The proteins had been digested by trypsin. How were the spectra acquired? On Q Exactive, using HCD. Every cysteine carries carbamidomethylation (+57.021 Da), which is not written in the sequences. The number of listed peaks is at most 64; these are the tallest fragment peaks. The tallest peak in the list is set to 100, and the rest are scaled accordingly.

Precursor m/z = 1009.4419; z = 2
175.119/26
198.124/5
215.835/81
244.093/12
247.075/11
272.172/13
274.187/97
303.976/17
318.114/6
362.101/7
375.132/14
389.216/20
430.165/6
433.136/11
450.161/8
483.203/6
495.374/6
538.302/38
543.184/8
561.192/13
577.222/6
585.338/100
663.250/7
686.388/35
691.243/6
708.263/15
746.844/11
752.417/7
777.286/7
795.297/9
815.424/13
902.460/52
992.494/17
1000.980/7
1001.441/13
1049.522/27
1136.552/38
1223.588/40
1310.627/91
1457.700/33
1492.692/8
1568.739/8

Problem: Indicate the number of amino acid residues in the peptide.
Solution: 18 amino acid residues.

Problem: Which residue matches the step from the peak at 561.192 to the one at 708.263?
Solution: The step is 147.071; phenylalanine (F) has residue mass 147.068 and matches it.

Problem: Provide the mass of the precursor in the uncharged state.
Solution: Taking the proton mass 1.00728 off the m/z and then multiplying by 2 gives 2016.869 Da.

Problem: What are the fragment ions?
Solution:
175.119: y1
244.093: internal-DQ
247.075: internal-DM
274.187: y2
318.114: b3
362.101: internal-DMD
375.132: internal-MDQ
389.216: y3
433.136: b4
543.184: b5-H2O
561.192: b5
585.338: y5
686.388: y6
691.243: b6-NH3
708.263: b6
777.286: b7-H2O
795.297: b7
815.424: y7
902.460: y8
1049.522: y9
1136.552: y10
1223.588: y11
1310.627: y12
1457.700: y13
1568.739: y14-NH3

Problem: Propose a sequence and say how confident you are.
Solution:
1) ADMDQFSSSFSETPVDVR - 0.99

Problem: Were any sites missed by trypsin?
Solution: Missed cleavages: none.

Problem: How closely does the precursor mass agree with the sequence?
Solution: -2.1 ppm, based on a calculated m/z of 1009.4440.

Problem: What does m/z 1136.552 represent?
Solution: The peak at m/z 1136.552 belongs to y10, i.e. the last 10 residues (SFSETPVDVR), charge 1+.

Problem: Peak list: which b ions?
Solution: b3, b4, b5, b6 and b7.